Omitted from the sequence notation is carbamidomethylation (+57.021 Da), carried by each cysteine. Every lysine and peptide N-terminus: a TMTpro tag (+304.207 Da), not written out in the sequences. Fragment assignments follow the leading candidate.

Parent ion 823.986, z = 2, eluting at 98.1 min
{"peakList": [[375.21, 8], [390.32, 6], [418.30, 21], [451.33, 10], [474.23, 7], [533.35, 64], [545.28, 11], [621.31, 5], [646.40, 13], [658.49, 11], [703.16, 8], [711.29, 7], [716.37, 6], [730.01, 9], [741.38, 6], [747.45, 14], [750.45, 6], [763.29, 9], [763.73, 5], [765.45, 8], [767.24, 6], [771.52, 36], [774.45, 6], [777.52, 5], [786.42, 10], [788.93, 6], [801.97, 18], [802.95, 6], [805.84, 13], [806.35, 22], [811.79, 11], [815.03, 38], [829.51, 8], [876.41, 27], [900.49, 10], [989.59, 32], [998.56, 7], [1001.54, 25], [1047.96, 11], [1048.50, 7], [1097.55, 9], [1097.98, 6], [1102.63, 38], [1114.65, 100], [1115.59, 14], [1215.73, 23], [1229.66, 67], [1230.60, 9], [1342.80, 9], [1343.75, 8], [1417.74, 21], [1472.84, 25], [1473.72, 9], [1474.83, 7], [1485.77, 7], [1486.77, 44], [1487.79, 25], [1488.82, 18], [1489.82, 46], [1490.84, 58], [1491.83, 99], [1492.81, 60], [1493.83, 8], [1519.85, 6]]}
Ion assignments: y4 = 545.28, y5 = 658.49, y6 = 771.52, y7 = 900.49, y8 = 1001.54, y9 = 1114.65, y10 = 1229.66, b1 = 418.30, b2 = 533.35, b3 = 646.40, b4 = 747.45, b5 = 876.41, b6 = 989.59, b7 = 1102.63, b8 = 1215.73, b10 = 1472.84, y9-NH3 = 1097.55, a1 = 390.32, prec-H2O++ = 815.03, y9 isotope = 1115.59, y10 isotope = 1230.60, b10 isotope = 1473.72
First choice: LDLTELILQER 99%
Molecular formula: C67[13C]7H128N16[15N]2O23
Matched intensity: 48%
Backbone bonds with an ion: 9 of 10
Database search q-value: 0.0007
Protein match: non-specific serine/threonine protein kinase (KY5_2389c, A0A291Q7F2)
Stretches of unproven order: Q9-E10

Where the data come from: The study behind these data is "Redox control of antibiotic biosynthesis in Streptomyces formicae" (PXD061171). The specimen is from Streptomyces formicae. Recorded for this sample: material: whole-cell biomass; medium: SFM agar; time: 5 days growth. enzyme=trypsin. The measurements used Orbitrap Eclipse as the mass spectrometer and CID for fragmentation. Expect fragment mass errors of up to 0.5 m/z.